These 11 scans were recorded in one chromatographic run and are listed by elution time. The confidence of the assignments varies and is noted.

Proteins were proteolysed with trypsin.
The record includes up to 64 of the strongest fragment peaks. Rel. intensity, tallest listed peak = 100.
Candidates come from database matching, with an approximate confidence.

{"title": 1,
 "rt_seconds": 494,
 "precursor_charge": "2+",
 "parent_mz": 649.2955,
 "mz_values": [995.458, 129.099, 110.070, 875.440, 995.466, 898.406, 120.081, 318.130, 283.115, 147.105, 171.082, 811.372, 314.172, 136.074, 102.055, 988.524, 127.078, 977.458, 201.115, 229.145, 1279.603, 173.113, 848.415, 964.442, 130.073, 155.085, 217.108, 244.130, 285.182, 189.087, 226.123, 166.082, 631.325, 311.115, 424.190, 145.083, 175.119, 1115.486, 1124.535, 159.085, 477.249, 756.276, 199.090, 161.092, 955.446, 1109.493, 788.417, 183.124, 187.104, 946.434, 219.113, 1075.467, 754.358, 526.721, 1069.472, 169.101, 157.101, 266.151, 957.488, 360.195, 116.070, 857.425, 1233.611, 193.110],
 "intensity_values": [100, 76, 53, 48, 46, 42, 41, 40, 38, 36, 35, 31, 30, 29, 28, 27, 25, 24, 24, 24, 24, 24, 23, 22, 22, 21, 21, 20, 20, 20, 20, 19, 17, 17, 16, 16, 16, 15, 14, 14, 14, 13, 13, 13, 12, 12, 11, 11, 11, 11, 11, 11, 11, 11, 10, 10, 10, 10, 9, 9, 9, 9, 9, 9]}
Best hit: TSNPSGNYSGWK
Reliability: 99%
Modifications: none; Share of listed intensity explained: 19%; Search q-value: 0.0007; Stretches of unproven order: T1-S2, N7-Y8, S9-K12
Labelled peaks: y4 = 477.249 | y6 = 754.358 | y7 = 811.372 | y8 = 898.406 | y9 = 995.458 | y10 = 1109.493 | b2 = 189.087 | a2 = 161.092 | imm(Y) = 136.074

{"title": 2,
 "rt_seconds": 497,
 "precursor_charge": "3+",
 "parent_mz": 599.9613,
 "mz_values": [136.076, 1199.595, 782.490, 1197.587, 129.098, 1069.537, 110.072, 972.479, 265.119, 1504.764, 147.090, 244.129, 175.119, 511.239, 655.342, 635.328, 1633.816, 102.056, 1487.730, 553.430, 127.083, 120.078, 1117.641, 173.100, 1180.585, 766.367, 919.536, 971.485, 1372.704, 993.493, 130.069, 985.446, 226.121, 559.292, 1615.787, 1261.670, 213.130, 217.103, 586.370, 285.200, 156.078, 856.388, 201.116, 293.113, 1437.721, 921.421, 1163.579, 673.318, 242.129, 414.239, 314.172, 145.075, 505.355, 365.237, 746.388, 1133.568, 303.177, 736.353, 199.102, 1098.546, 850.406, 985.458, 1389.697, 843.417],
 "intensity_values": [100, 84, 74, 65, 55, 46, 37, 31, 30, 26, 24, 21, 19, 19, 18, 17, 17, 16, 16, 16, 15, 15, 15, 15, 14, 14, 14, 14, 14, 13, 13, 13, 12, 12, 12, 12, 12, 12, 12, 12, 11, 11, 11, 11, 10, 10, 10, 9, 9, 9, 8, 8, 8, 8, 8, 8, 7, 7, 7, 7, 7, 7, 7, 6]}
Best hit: YEDQNNNHPVAIVGAR as its M+1 isotope
Reliability: 99%
Modifications: none; Share of listed intensity explained: 33%; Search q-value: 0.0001; Stretches of unproven order: D3-Q4, N5-H8, P9-V10, A11-V13, G14-A15
Labelled peaks: y1 = 175.119 | y3 = 303.177 | y6 = 586.370 | y8 = 782.490 | y12 = 1261.670 | y14 = 1504.764 | y15 = 1633.816 | b2 = 293.113 | y13-NH3 = 1372.704 | y14-NH3 = 1487.730 | y15-H2O = 1615.787 | a2 = 265.119 | imm(E) = 102.056 | imm(H) = 110.072 | imm(Y) = 136.076

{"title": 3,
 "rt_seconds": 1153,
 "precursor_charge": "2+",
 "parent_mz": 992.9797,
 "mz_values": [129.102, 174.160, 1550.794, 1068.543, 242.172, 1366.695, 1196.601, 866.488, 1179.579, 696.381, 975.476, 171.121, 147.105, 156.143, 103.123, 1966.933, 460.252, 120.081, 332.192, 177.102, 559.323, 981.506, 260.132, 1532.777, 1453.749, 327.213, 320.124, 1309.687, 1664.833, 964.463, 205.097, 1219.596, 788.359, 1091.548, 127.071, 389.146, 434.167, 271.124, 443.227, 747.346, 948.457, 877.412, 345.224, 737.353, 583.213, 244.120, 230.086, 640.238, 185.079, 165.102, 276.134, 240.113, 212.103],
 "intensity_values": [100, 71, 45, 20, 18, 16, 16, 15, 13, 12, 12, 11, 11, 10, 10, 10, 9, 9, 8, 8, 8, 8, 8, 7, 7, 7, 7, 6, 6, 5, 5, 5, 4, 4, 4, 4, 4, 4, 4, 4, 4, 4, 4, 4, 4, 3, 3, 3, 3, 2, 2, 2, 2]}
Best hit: GFDNPSGLQSN(+0.98)GLHVQGQK as its M+1 isotope
Reliability: 90%
Modifications: deamidation on N11; Share of listed intensity explained: 59%; Stretches of unproven order: G1-F2, G12-L13, G17-K19
Labelled peaks: y3 = 332.192 | y4 = 460.252 | y5 = 559.323 | y6 = 696.381 | y8 = 866.488 | y9 = 981.506 | y10 = 1068.543 | y11 = 1196.601 | y12 = 1309.687 | y13 = 1366.695 | y14 = 1453.749 | y15 = 1550.794 | y16 = 1664.833 | b2 = 205.097 | b3 = 320.124 | b4 = 434.167 | b8 = 788.359 | y1-H2O = 129.102 | y4-NH3 = 443.227 | y11-NH3 = 1179.579 | y15-H2O = 1532.777 | a2 = 177.102 | int. NP = 212.103 | imm(F) = 120.081

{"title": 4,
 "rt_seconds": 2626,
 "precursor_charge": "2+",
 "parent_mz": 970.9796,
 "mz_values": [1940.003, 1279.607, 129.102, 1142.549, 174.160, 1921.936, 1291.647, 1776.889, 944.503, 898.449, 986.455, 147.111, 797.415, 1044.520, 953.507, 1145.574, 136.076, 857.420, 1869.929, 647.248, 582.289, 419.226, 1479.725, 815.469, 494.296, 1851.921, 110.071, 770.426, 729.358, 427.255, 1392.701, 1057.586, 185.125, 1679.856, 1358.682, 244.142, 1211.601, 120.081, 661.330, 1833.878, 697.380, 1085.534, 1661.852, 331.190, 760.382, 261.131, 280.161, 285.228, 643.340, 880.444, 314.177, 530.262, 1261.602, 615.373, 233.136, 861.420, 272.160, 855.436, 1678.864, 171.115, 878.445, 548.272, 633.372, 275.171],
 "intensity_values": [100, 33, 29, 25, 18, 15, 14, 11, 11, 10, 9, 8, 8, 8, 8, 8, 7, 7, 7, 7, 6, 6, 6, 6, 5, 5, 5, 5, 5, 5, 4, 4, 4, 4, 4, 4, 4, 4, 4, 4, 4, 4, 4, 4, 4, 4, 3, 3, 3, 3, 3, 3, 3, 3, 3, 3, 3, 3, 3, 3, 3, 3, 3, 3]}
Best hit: YPSLSIHGVEGAFYGSGAK as its M+1 isotope
Reliability: 99%
Modifications: none; Share of listed intensity explained: 40%; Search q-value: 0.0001; Stretches of unproven order: S3-L4, G11-A12, G15-S16, G17-A18
Labelled peaks: y1 = 147.111 | y3 = 275.171 | y5 = 419.226 | y6 = 582.289 | y7 = 729.358 | y9 = 857.420 | y10 = 986.455 | y11 = 1085.534 | y12 = 1142.549 | y13 = 1279.607 | y14 = 1392.701 | y15 = 1479.725 | y17 = 1679.856 | y18 = 1776.889 | b5 = 548.272 | b8 = 855.436 | b12 = 1211.601 | b13 = 1358.682 | y1-H2O = 129.102 | y13-H2O = 1261.602 | y17-H2O = 1661.852 | y18-NH3++ = 880.444 | b5-H2O = 530.262 | b6-H2O = 643.340 | imm(H) = 110.071 | imm(F) = 120.081 | imm(Y) = 136.076

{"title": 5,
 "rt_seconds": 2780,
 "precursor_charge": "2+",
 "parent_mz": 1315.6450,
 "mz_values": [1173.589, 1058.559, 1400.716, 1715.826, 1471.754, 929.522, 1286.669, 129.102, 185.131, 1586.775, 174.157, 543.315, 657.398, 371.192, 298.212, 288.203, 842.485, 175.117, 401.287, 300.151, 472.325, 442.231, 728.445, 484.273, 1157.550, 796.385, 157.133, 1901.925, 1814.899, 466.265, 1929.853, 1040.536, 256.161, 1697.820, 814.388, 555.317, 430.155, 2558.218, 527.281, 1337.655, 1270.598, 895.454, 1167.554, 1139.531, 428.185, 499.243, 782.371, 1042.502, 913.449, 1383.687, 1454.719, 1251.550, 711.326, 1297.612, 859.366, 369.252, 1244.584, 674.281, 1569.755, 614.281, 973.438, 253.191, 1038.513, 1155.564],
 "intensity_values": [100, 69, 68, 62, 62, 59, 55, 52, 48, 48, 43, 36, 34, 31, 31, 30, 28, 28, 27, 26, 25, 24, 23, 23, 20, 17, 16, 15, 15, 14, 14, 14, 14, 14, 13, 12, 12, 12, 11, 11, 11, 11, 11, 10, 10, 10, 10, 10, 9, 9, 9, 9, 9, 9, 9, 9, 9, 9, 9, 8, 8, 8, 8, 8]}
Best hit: IALADAGDSVEDANLDESNANAAILR as its M+2 isotope
Reliability: 99%
Modifications: none; Share of listed intensity explained: 74%; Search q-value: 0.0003; Stretches of unproven order: I1-A2, G7-D8, N21-A22
Labelled peaks: y1 = 175.117 | y2 = 288.203 | y3 = 401.287 | y4 = 472.325 | y6 = 657.398 | y7 = 728.445 | y8 = 842.485 | y9 = 929.522 | y10 = 1058.559 | y11 = 1173.589 | y12 = 1286.669 | y13 = 1400.716 | y14 = 1471.754 | y15 = 1586.775 | y16 = 1715.826 | y17 = 1814.899 | y18 = 1901.925 | b2 = 185.131 | b3 = 298.212 | b4 = 369.252 | b5 = 484.273 | b6 = 555.317 | b9 = 814.388 | b10 = 913.449 | b11 = 1042.502 | b12 = 1157.550 | y10-H2O = 1040.536 | y11-H2O = 1155.564 | y13-NH3 = 1383.687 | y14-NH3 = 1454.719 | y15-NH3 = 1569.755 | y16-H2O = 1697.820 | b5-H2O = 466.265 | b9-H2O = 796.385 | b10-H2O = 895.454 | b12-H2O = 1139.531 | a2 = 157.133 | int. ALAD = 371.192 | int. EDAN = 430.155

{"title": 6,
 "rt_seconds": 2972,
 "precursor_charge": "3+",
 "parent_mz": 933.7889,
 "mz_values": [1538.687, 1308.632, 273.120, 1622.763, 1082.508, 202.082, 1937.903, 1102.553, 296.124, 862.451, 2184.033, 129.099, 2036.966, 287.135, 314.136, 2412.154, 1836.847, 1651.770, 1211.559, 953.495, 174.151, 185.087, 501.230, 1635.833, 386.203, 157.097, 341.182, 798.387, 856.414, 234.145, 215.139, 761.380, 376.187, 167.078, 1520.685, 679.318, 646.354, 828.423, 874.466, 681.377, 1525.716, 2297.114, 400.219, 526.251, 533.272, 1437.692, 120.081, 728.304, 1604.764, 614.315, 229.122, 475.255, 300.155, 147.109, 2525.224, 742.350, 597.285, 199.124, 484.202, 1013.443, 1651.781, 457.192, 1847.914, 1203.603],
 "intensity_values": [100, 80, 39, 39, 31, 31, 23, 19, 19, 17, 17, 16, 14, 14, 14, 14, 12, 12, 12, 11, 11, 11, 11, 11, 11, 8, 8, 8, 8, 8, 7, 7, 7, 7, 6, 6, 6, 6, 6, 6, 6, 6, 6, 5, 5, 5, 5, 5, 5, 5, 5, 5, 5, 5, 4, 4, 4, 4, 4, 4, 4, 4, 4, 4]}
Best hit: SNAIDLFVTGQIPTEEPEKSDYESK as its M+2 isotope
Reliability: 99%
Modifications: none; Share of listed intensity explained: 52%; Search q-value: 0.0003; Stretches of unproven order: S1-N2, G10-Q11, P13-E16, P17-E18, S20-D21, Y22-E23, S24-K25
Labelled peaks: y2 = 234.145 | y4 = 526.251 | y6 = 728.304 | y7 = 856.414 | y9 = 1082.508 | y13 = 1538.687 | y14 = 1651.770 | y16 = 1836.847 | y17 = 1937.903 | y18 = 2036.966 | y19 = 2184.033 | y20 = 2297.114 | y21 = 2412.154 | y22 = 2525.224 | b2 = 202.082 | b3 = 273.120 | b4 = 386.203 | b5 = 501.230 | b6 = 614.315 | b7 = 761.380 | y13-H2O = 1520.685 | b5-NH3 = 484.202 | b6-NH3 = 597.285 | int. TGQ = 287.135 | int. AID = 300.155 | int. DLF = 376.187 | int. TGQI = 400.219 | int. PTEE = 457.192 | int. DLFV = 475.255 | imm(F) = 120.081

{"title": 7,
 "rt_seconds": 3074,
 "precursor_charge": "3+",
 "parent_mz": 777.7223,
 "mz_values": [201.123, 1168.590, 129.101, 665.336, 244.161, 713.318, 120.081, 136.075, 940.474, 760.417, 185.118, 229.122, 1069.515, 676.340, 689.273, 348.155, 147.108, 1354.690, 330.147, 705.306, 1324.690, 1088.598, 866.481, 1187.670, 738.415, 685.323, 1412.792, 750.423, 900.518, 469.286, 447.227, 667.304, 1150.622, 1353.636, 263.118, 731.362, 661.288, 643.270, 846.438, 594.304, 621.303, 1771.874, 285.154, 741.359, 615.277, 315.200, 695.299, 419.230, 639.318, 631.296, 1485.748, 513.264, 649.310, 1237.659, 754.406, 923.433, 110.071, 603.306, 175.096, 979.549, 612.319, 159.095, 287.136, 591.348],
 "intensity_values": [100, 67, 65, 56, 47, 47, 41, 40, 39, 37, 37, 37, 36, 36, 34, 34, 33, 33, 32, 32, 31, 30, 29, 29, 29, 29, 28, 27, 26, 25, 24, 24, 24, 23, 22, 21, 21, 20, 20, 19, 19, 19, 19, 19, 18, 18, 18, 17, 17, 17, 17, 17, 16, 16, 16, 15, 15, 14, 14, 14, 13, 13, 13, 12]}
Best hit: PSYVLSGAAMSVVEGEHELEVK
Reliability: 90%
Modifications: none; Share of listed intensity explained: 25%; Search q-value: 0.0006; Stretches of unproven order: P1-Y3, S6-A9, S11-V12, G15-E16, H17-K22
Labelled peaks: y6 = 754.406 | y8 = 940.474 | y9 = 1069.515 | y10 = 1168.590 | y12 = 1354.690 | y13 = 1485.748 | y17 = 1771.874 | b3 = 348.155 | b4 = 447.227 | b9 = 846.438 | y8-NH3 = 923.433 | b3-H2O = 330.147 | a4 = 419.230 | int. SGAA = 287.136 | imm(H) = 110.071 | imm(Y) = 136.075

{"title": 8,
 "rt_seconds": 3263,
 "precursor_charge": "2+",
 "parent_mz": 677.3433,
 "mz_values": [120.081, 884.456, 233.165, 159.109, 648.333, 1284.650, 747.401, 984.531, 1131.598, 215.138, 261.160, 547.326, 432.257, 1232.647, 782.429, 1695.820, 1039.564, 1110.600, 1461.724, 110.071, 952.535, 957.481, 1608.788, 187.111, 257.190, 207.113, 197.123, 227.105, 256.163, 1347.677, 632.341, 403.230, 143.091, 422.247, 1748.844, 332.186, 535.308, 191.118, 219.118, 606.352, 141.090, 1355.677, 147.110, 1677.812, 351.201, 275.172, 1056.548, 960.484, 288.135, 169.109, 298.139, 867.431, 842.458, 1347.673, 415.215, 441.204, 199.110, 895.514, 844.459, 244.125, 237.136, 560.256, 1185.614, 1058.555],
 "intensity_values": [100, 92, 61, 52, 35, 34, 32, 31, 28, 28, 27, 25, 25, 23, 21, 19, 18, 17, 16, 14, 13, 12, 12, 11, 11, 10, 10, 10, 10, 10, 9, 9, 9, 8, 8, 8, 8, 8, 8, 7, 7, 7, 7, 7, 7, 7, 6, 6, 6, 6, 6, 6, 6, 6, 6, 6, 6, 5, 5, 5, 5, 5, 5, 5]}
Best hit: APEVDSVLQHMK
Reliability: 70%
Labelled peaks: y3 = 415.215 | y7 = 842.458 | y8 = 957.481 | y9 = 1056.548 | y10 = 1185.614 | b3 = 298.139 | imm(H) = 110.071

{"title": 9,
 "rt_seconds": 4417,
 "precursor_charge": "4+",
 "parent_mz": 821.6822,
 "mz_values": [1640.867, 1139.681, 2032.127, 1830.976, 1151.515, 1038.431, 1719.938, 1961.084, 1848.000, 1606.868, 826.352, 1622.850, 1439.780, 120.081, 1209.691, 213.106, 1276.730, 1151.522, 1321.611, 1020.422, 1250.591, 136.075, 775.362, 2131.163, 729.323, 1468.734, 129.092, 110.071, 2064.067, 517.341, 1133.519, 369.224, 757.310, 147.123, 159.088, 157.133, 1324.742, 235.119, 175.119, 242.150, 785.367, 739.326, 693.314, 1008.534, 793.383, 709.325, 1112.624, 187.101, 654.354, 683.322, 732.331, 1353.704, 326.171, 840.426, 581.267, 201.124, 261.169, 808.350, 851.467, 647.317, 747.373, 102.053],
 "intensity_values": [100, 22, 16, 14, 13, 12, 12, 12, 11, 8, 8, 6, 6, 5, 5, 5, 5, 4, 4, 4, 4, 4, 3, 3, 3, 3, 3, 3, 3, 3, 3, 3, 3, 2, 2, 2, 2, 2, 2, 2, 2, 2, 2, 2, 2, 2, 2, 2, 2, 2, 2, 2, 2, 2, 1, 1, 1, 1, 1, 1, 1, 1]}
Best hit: HPWEEFPDLVAIQLNDTHPTLAIVELQR as its M+2 isotope
Reliability: 90%
Modifications: none; Share of listed intensity explained: 47%; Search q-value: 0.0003; Stretches of unproven order: H1-P2, W3-F6, P7-D8, N15-T17, T20-Q27
Labelled peaks: y1 = 175.119 | y10 = 1139.681 | y11 = 1276.730 | y14 = 1606.868 | y15 = 1719.938 | y16 = 1848.000 | y17 = 1961.084 | y17+++ = 654.354 | y18 = 2032.127 | y19 = 2131.163 | b2 = 235.119 | b6 = 826.352 | b8 = 1038.431 | b9 = 1151.515 | b10 = 1250.591 | b11 = 1321.611 | b19+++ = 747.373 | y15-H2O++ = 851.467 | y16-NH3 = 1830.976 | b6-H2O = 808.350 | b8-H2O = 1020.422 | b9-H2O = 1133.519 | int. IQ = 242.150 | int. PDL = 326.171 | imm(H) = 110.071 | imm(F) = 120.081

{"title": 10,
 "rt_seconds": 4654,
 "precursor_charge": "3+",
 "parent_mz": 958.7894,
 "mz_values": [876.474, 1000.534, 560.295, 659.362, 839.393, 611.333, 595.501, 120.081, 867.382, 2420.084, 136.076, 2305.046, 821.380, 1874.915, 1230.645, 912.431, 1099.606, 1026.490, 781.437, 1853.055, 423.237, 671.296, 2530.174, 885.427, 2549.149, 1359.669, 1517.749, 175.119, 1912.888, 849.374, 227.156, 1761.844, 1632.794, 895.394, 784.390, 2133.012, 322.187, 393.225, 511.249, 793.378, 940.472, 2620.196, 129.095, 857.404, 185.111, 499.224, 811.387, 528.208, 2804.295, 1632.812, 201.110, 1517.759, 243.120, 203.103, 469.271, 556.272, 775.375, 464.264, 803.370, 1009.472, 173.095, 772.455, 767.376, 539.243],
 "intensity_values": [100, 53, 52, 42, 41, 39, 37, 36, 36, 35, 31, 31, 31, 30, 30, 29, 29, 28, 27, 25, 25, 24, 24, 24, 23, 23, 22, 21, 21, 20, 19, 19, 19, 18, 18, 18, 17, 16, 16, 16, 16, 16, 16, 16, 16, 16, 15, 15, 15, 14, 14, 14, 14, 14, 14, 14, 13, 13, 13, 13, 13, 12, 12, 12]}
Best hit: LIETFNEIAEDSEQFDKFYTAFSK as its M+2 isotope
Reliability: 40%
Other contenders: LIETFN(+0.98)EIAEDSEQFDKFYTAFSK as its M+1 isotope (prob. 15%); DFLSDMAMSEVDRFMEREHLIFR (prob. 10%)
Labelled peaks, taking the likeliest candidate: y16 = 1912.888 | imm(F) = 120.081 | imm(Y) = 136.076

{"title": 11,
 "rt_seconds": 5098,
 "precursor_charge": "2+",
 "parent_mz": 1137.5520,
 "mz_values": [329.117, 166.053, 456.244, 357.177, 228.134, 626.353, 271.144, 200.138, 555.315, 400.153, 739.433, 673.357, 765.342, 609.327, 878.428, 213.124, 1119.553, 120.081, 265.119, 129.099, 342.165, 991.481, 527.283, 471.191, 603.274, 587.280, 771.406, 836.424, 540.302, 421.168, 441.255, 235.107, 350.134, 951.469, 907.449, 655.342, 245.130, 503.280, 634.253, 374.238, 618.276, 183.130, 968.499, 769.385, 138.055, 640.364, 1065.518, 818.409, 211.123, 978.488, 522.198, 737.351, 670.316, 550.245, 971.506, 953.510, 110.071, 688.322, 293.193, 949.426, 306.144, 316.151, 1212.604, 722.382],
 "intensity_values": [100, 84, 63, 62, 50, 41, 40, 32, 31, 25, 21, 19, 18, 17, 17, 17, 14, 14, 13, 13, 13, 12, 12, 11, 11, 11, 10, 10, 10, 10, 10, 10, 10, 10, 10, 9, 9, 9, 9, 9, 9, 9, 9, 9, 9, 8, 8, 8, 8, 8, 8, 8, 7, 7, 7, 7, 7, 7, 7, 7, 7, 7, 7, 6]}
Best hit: NIEVVAINDPFITVDYAAYM(+15.99)
Reliability: 99%
Modifications: oxidation on M20; Share of listed intensity explained: 61%; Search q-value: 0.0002; Stretches of unproven order: N1-I2, N8-D9, P10-D15
Labelled peaks: y1 = 166.053 | y2 = 329.117 | y3 = 400.153 | y4 = 471.191 | y5 = 634.253 | b2 = 228.134 | b3 = 357.177 | b4 = 456.244 | b5 = 555.315 | b6 = 626.353 | b7 = 739.433 | b9 = 968.499 | y2-CH4SO = 265.119 | b6-NH3 = 609.327 | b9-NH3 = 951.469 | a2 = 200.138 | int. YA = 235.107 | int. PF = 245.130 | int. YAA = 306.144 | int. TVD = 316.151 | int. DYA = 350.134 | int. DYAA = 421.168 | int. PFITVD = 673.357 | imm(F) = 120.081